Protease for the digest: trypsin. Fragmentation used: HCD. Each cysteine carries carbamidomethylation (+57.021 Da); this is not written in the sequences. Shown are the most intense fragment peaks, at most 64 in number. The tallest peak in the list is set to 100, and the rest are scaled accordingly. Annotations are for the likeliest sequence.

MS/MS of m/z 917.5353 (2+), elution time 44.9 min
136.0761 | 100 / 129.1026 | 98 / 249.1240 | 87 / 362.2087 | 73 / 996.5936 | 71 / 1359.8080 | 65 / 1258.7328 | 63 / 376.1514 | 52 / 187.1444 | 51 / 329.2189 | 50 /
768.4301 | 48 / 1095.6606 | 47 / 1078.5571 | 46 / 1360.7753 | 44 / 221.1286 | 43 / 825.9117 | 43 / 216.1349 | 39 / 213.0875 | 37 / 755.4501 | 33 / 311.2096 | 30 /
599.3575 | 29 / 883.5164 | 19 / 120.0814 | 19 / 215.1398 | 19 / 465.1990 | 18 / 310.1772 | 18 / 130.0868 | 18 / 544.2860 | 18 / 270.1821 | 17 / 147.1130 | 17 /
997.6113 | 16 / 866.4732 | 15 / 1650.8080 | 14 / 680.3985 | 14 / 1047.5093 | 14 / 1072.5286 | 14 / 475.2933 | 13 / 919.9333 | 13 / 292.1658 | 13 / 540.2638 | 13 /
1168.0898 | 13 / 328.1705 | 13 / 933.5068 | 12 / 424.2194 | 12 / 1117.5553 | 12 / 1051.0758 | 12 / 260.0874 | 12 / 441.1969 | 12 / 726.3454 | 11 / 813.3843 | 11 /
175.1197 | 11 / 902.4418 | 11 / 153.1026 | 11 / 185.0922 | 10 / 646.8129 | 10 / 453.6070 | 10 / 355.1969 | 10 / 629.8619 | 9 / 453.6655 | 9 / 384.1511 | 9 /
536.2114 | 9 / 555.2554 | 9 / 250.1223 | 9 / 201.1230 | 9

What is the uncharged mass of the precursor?
It is 1833.056 Da, since (m/z − 1.00728) × 2 gives that value.

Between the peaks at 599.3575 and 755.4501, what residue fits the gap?
The gap comes to 156.0926. The residue that fits is arginine (R), residue mass 156.1011.

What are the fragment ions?
y(1) +K at 147.1130, y(5) at 599.3575, y(6) +R at 755.4501, y(7) +Q at 883.5164, y(8) +L at 996.5936, y(9) +V at 1095.6606, y(10) +Y at 1258.7328, y(10)^2 at 629.8619, y(11)^2 +T at 680.3985, b(2) +TF at 249.1240, b(3) +L at 362.2087, b(4) +L at 475.2933, y(1)-H2O at 129.1026, y(1)-NH3 at 130.0868, y(7)-NH3 at 866.4732, a(2) at 221.1286, immonium F at 120.0814, immonium Y at 136.0761

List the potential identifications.
TFLLTYVLQRPNLQK 0.99

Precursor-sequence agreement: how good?
The calculated m/z equals 917.5329; accordingly, the error equals +2.6 ppm.

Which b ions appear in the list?
b2, b3 and b4.